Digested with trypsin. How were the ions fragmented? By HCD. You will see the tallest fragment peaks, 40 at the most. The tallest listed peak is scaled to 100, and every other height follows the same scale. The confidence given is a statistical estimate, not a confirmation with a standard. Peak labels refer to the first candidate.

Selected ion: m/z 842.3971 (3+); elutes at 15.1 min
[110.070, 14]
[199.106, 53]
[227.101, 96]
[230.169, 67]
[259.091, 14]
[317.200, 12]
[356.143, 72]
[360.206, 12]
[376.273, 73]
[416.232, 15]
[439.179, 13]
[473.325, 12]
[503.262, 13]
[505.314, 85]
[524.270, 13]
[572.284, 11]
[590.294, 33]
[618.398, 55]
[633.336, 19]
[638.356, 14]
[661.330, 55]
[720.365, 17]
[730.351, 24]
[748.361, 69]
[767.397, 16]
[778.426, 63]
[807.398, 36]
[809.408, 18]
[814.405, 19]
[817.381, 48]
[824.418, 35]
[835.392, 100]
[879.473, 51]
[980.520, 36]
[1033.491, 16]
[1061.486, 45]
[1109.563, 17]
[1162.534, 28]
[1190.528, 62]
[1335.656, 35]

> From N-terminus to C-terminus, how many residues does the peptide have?
Residue count: 19.

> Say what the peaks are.
PE-CO internal (199.106) | PE internal (227.101) | tag ion (230.169) | EE internal (259.091) | PEE internal (356.143) | y1 (376.273) | b2 (416.232) | b3 (503.262) | y2 (505.314) | b4-H2O (572.284) | b4 (590.294) | y3 (618.398) | a5 (633.336) | b5 (661.330) | a6 (720.365) | b6-H2O (730.351) | b6 (748.361) | y4 (778.426) | a7 (807.398) | b7-H2O (817.381) | b7 (835.392) | y5 (879.473) | y6 (980.520) | a9 (1033.491) | b9 (1061.486) | y7 (1109.563) | a10 (1162.534) | b10 (1190.528) | y9 (1335.656)

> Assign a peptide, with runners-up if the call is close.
{"[TMT6plex]-GESSASSPEEPEETTC[Carbamidomethyl]LEK[TMT6plex]": "confident, 99%"}

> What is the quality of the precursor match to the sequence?
The theoretical value, m/z 842.4037, yields a relative error of -7.8 ppm.

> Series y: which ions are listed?
y1, y2, y3, y4, y5, y6, y7 and y9.